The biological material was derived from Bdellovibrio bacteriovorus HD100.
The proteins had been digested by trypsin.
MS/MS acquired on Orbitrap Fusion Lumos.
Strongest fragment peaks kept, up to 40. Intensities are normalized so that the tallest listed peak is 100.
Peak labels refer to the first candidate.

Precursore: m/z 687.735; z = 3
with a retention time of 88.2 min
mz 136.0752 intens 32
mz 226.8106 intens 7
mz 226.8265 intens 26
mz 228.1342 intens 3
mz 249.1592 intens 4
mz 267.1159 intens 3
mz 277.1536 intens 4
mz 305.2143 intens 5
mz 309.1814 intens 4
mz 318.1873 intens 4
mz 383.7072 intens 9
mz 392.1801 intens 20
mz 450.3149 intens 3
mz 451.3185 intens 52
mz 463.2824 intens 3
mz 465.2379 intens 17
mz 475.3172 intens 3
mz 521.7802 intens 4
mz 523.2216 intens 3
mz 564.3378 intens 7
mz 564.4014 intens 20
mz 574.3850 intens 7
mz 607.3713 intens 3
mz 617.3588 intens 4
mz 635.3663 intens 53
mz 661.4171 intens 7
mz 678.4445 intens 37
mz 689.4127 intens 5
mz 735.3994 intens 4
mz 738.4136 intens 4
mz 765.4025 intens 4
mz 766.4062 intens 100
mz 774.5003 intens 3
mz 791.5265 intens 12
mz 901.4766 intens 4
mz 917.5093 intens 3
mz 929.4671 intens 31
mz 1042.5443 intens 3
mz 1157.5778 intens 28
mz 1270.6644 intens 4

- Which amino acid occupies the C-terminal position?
  Lysine, K.

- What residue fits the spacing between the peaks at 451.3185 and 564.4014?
  The spacing of 113.0829 matches leucine or isoleucine (L/I), whose residue mass is 113.0841.

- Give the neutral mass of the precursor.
  2060.183 Da = 3 × (m/z − 1.00728).

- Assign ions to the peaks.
  y1 +K[TMTpro] (451.3185); y2 +I (564.4014); y3 +N (678.4445); y4 +I (791.5265); b2 +[TMTpro]-GT (463.2824); b4 +TA (635.3663); b5 +M (766.4062); b6 +Y (929.4671); b7 +L (1042.5443); b8 +D (1157.5778); b9 +L (1270.6644); y3-NH3 (661.4171); y4-NH3 (774.5003); b4-H2O (617.3588); a4 (607.3713); a5 (738.4136); a6 (901.4766); int IN (228.1342); int YL-CO (249.1592); int YL (277.1536); int YLD (392.1801); int MYLD (523.2216); immonium Y (136.0752); intact tag (305.2143)

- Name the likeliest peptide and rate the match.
  [TMTpro]-GTTAMYLDLINIK[TMTpro], very strong, 99%

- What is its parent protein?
  Cell shape-determining protein MreC (mreC, Q6MKE1), residues 99 to 111.

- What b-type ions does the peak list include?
  b2, b4, b5, b6, b7, b8 and b9.